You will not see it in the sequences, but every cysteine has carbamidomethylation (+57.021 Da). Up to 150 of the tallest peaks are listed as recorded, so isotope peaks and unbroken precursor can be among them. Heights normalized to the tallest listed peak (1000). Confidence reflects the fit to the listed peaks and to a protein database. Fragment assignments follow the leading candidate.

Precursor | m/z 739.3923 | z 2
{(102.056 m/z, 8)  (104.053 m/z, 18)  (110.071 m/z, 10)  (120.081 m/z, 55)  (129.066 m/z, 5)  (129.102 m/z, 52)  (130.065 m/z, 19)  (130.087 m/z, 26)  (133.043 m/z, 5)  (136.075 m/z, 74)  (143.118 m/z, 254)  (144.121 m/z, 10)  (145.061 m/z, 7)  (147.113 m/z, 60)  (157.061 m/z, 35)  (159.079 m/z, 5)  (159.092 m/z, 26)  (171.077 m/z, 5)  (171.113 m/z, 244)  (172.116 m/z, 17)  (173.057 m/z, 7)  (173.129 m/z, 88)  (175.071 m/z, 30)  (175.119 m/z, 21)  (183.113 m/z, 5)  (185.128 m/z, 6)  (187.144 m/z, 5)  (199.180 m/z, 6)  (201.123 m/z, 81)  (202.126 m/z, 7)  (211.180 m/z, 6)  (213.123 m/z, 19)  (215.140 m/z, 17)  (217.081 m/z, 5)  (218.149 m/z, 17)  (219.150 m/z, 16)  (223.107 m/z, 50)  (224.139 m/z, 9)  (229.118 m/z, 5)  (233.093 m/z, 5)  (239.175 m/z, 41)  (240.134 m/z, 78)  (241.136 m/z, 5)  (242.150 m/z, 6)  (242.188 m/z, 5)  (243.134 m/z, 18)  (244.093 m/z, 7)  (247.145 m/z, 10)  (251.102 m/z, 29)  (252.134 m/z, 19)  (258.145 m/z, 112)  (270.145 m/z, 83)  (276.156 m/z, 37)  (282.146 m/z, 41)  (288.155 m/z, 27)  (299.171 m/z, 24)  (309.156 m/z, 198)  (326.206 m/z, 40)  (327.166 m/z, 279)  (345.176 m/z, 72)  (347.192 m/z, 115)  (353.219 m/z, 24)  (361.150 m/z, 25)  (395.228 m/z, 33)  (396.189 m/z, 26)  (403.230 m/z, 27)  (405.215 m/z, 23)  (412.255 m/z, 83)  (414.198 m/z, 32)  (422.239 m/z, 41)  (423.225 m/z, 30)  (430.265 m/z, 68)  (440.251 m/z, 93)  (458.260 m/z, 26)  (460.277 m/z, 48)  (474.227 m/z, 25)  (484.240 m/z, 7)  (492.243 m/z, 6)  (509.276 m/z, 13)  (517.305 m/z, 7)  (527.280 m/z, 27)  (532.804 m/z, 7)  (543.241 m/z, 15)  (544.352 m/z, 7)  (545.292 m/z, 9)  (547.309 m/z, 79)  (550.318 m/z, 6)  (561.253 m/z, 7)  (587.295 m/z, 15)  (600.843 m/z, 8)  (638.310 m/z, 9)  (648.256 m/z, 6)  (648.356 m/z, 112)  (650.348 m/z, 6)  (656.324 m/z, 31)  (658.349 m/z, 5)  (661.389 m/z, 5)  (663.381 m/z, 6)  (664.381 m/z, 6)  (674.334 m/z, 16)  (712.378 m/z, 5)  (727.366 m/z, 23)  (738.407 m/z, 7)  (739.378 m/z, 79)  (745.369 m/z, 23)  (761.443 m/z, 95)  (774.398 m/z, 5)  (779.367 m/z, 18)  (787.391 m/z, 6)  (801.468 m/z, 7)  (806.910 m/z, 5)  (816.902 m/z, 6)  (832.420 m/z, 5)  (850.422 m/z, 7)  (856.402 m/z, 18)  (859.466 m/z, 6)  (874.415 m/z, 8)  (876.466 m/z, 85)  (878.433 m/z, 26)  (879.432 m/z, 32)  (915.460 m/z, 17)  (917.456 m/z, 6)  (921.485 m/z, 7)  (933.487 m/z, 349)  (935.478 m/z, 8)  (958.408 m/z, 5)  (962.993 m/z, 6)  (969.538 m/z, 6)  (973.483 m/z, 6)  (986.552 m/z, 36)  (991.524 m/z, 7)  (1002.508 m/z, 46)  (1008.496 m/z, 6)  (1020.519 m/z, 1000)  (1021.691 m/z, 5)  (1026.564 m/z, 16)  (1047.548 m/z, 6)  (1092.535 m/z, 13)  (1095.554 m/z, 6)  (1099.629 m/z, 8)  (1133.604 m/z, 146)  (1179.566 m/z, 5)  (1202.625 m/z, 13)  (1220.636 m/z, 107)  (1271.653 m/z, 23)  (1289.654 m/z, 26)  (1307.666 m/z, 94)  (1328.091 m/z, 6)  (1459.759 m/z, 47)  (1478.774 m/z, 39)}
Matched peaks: 147.113 y1+, 276.156 y2+, 347.192 y3+, 460.277 y4+, 547.309 y5+, 648.356 y6+, 761.443 y7+, 876.466 y8+, 933.487 y9+, 1020.519 y10+, 1133.604 y11+, 1220.636 y12+, 1307.666 y13+, 171.113 b2+, 258.145 b3+, 345.176 b4+, 458.260 b5+, 545.292 b6+, 1202.625 b13+, 129.102 y1-H2O+, 130.087 y1-NH3+, 1002.508 y10-H2O+, 1289.654 y13-H2O+, 240.134 b3-H2O+, 327.166 b4-H2O+, 440.251 b5-H2O+, 527.280 b6-H2O+, 143.118 a2+, 430.265 a5+, 145.061 internal SG, 157.061 internal SS-H2O, 173.057 internal GD, 173.129 internal LS-CO, 175.071 internal SS, 183.113 internal LS-H2O, 185.128 internal LA, 187.144 internal IT-CO, 201.123 internal LS, 215.140 internal IT, 229.118 internal DI, 270.145 internal LSS-H2O, 288.155 internal LSS, 102.056 immonium E, 144.121 a2+ iso1, 172.116 b2+ iso1, 202.126 internal LS iso1, 241.136 b3-H2O+ iso1
Peptide: GLSSISGDITSLAEK - near certain, 99%
Modified residues: none
Calculated monoisotopic mass: 1476.7672 Da
Precursor error: +2.0 ppm
Explained intensity: 68%
Bond coverage: 13 of 14
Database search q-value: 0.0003
Protein's organism: Nematostella vectensis

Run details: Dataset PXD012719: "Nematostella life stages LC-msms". The origin of the sample is Nematostella vectensis. Proteins were digested with trypsin. The mass spectrometer was Q Exactive. Where isotope peaks gave a fragment's charge, it was converted to its singly charged m/z.